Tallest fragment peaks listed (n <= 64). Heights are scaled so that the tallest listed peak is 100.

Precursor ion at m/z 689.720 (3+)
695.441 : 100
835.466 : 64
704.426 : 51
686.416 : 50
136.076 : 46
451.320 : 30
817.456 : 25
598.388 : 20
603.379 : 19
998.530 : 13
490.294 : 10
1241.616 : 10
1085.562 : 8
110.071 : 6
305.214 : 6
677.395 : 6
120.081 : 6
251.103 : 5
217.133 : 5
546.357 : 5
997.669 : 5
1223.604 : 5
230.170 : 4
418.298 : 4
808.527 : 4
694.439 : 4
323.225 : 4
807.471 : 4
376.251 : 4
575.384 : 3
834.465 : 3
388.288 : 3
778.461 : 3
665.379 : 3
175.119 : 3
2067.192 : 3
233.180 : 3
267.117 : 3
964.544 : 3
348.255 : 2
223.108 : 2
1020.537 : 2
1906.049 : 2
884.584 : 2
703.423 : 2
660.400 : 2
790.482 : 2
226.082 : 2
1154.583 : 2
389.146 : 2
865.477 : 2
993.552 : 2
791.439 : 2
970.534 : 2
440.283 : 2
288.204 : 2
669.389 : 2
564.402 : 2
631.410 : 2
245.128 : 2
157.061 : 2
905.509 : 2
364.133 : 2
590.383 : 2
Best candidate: (+304.21)-ANITMYSSSLPFK(+304.21)
Match probability: 99%
Molecular formula: C82[13C]14H153N17[15N]4O26S; Monoisotopic mass: 2066.1367 Da; Bonds covered: 11 of 12; Taxon: Rattus norvegicus
Fragment assignments: [(120.08, "imm. F"), (136.08, "imm. Y"), (217.13, "internal-PF-28"), (223.11, "internal-YS-28"), (245.13, "internal-PF"), (251.10, "internal-YS"), (305.21, "intact tag"), (348.26, "a(1)"), (376.25, "b(1)"), (451.32, "y(1)"), (490.29, "b(2)"), (575.38, "a(3)"), (598.39, "y(2)"), (603.38, "b(3)"), (686.42, "b(4)-18"), (695.44, "y(3)"), (704.43, "b(4)"), (807.47, "a(5)"), (808.53, "y(4)"), (817.46, "b(5)-18"), (835.47, "b(5)"), (970.53, "a(6)"), (998.53, "b(6)"), (1085.56, "b(7)"), (1154.58, "b(8)-18"), (1241.62, "b(9)-18")]

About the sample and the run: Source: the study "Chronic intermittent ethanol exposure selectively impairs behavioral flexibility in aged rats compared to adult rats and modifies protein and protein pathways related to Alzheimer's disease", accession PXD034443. Species: Rattus norvegicus. Sample details: material: hippocampus; time: aged (70 weeks old at start); tmt mix: ethanol gavage and water gavage rats; fraction: 18. The proteins had been digested by trypsin. Recorded on Q Exactive HF.